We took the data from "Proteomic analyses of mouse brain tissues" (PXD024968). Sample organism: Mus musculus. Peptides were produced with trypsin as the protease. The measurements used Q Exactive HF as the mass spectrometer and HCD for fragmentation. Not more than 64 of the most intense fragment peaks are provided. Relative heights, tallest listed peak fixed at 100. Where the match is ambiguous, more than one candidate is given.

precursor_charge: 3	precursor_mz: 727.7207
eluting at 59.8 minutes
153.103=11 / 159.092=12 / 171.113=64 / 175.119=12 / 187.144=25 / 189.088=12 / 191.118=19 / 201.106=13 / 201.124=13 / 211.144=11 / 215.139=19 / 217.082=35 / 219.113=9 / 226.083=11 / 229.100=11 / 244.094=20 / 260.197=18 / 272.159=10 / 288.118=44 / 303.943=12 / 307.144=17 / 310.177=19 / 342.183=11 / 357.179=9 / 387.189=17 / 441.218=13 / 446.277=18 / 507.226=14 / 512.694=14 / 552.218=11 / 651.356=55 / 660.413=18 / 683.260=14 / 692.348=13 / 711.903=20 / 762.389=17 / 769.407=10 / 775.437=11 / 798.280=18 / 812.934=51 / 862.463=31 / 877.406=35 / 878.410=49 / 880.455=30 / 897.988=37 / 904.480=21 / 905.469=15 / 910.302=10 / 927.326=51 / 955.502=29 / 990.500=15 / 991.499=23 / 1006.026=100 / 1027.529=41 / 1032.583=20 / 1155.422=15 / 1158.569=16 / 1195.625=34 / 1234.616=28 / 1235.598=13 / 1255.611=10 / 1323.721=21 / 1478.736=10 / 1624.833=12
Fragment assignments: 153.10 -> b(2)-H2O, 159.09 -> Imm-W, 171.11 -> b(2), 260.20 -> y(2), 272.16 -> b(3), 288.12 -> internal TDA, 387.19 -> b(4), 446.28 -> y(3), 660.41 -> y(5), 711.90 -> y(11)^2+, 769.41 -> y(12)^2+, 775.44 -> y(6), 812.93 -> y(13)^2+, 862.46 -> y(14)^2+, 897.99 -> y(15)^2+, 904.48 -> y(7), 955.50 -> y(16)^2+, 1006.03 -> y(17)^2+, 1032.58 -> y(8), 1195.63 -> y(9), 1323.72 -> y(10)
Potential peptides:
* AVTDAVSDVKYKEDLTWLK: high
Mods: none | Calculated mass: 2180.1365 Da | Intensity explained: 42% | Bonds covered: 15 of 18 | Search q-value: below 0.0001 | Organism: Mus musculus | Observed mass: 2180.140 Da